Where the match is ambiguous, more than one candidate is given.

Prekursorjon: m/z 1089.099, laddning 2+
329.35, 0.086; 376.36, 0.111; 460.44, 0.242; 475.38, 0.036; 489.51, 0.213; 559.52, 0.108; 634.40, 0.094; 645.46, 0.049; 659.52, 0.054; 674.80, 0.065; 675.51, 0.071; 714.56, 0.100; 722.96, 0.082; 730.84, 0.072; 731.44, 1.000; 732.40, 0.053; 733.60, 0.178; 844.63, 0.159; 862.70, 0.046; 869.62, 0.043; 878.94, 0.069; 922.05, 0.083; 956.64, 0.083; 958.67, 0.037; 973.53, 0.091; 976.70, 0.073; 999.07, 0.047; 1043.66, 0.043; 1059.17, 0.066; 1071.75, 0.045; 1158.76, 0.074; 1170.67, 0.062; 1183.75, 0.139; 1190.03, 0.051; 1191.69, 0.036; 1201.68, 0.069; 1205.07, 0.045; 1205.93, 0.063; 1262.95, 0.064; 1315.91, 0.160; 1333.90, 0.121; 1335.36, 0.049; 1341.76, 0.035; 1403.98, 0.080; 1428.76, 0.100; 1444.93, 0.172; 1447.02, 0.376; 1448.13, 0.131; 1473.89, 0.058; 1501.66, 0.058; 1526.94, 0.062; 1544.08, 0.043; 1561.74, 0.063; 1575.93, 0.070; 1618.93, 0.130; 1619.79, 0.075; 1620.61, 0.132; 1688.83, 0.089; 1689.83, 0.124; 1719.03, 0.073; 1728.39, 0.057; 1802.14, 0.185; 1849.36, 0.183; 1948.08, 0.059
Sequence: [+229.1629]-VMVGDLEDINEMIIK[+229.1629]
P(correct): 99%
Molecular formula: C90[13C]8H167N19[15N]2O29S2; Monoisotopic mass: 2176.1889 Da; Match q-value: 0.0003; Protein's organism: Mus musculus; Residues the ladder does not order: G4-D5, D8-I9
Annotated peaks: 376.36 y1 | 489.51 y2 | 733.60 y4 | 862.70 y5 | 976.70 y6 | 1333.90 y9 | 1447.02 y10 | 1618.93 y12 | 1849.36 y14 | 329.35 b1 | 460.44 b2 | 559.52 b3 | 731.44 b5 | 844.63 b6 | 973.53 b7 | 1201.68 b9 | 1315.91 b10 | 1444.93 b11 | 1575.93 b12 | 1688.83 b13 | 1802.14 b14 | 958.67 y6-H2O | 1071.75 y7-H2O | 1544.08 y11-H2O | 1183.75 b9-H2O | 732.40 b5 isotope | 1448.13 y10 isotope | 1619.79 y12 isotope

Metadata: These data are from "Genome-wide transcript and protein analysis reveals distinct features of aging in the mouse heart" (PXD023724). Sample: Mus musculus. Sample details: strain: Diversity Outbred; material: heart; mixed in run: 10 mice of ages 6, 12 and 18 months, both sexes. Proteolysis was carried out with trypsin. MS2 spectra: CID, acquired on Orbitrap Fusion. Low-resolution MS/MS; allow 0.5 m/z on fragment masses.